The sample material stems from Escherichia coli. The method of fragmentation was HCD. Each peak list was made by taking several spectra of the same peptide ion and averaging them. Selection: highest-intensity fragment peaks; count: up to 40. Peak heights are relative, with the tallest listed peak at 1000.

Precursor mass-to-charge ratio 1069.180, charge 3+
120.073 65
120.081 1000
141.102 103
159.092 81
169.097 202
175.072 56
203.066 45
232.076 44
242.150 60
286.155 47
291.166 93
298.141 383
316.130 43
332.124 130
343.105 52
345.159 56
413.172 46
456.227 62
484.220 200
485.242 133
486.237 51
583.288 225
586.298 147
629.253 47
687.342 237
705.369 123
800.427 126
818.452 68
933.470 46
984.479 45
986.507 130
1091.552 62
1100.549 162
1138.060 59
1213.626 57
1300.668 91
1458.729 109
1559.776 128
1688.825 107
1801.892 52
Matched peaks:
- y3, 291.166
- y5, 485.242
- y6, 586.298
- y7, 687.342
- y8, 800.427
- y9, 986.507
- y10, 1100.549
- y11, 1213.626
- y12, 1300.668
- y14, 1458.729
- y15, 1559.776
- y16, 1688.825
- y17, 1801.892
- b2, 203.066
- b3-H2O, 332.124
- b6-H2O, 629.253
- a2, 175.072
- internal-PA-CO, 141.102
- internal-PA, 169.097
- internal-C[+57.0215]A, 232.076
- internal-IQ, 242.150
- internal-WV, 286.155
- internal-PAE, 298.141
- internal-EW, 316.130
- internal-C[+57.0215]AL, 345.159
- internal-PAEW, 484.220
- internal-AEWV, 486.237
- internal-PAEWV, 583.288
- F immonium, 120.081
- W immonium, 159.092
Top hit: DSFPAEWVIQC[+57.0215]ALETGTSLNWLTTGHGSK
Confidence: secure
Calculated mass: 3204.5186 Da
Stretches of unproven order: D1-S2, F3-A12, G16-T17, G25-H26, G27-K29